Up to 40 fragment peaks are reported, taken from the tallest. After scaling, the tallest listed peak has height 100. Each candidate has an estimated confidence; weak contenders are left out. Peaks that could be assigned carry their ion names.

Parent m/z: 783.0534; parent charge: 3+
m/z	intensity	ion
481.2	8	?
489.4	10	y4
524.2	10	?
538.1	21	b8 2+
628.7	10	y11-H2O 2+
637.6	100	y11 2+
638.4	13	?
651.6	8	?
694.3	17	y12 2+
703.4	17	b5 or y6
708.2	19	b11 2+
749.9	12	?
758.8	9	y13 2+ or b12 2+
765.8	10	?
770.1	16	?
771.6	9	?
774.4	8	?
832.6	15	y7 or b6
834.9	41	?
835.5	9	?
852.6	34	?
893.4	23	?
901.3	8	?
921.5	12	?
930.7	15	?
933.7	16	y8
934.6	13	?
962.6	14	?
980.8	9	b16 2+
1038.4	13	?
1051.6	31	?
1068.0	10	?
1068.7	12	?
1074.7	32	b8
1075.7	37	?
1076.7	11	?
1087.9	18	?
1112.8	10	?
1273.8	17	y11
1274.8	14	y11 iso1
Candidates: {"(cam)-C(cam)KPIFEELPGWTEDVTNVR": "20%", "C(cam)K(cam)PIFEELPGWTEDVTNVR": "10%", "C(cam)KPIFEE(cam)LPGWTEDVTNVR": "5%"}
Localization is not certain.

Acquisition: This sample is of Staphylococcus aureus subsp. aureus str. Newman origin. Sample details: strain: Newman; material: cells; medium: chemically defined medium without methionine; treatment: methionine addition after methionine deprivation; dose: 10 mM methionine; time: 240 min after methionine addition; method: Orbitrap Elite, label-free. For digestion, trypsin was used. These are CID spectra. Fragments were measured at unit resolution, so match them within 0.5 m/z.